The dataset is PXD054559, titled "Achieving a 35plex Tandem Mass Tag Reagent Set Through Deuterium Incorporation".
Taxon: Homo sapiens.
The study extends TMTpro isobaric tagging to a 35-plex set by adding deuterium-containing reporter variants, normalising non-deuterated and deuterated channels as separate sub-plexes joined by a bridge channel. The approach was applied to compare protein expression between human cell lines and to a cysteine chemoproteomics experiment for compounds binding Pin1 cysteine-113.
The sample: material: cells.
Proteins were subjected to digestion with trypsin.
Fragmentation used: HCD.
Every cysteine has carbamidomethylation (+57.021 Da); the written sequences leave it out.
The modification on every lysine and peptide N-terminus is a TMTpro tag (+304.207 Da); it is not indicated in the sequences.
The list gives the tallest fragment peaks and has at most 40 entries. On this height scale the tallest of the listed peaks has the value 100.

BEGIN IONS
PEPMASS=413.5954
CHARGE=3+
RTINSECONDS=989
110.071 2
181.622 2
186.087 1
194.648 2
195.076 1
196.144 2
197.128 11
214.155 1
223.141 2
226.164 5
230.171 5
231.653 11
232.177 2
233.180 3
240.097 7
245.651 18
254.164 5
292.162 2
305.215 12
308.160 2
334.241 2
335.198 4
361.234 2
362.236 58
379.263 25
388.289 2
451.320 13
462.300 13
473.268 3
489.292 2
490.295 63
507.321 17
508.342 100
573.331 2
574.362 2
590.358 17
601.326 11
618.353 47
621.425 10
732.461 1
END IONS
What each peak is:
ion	m/z
y1 +K	451.320
y1^2	226.164
y2 +G	508.342
y3 +I	621.425
b4	618.353
b4-NH3	601.326
a4	590.358
internal AGG	186.087
cleaved tag	305.215
Sequence: QAGGIGK [60%] / QGAGIGK [10%]
These differ by one swap of neighbours.
Neutral mass: 1237.764 Da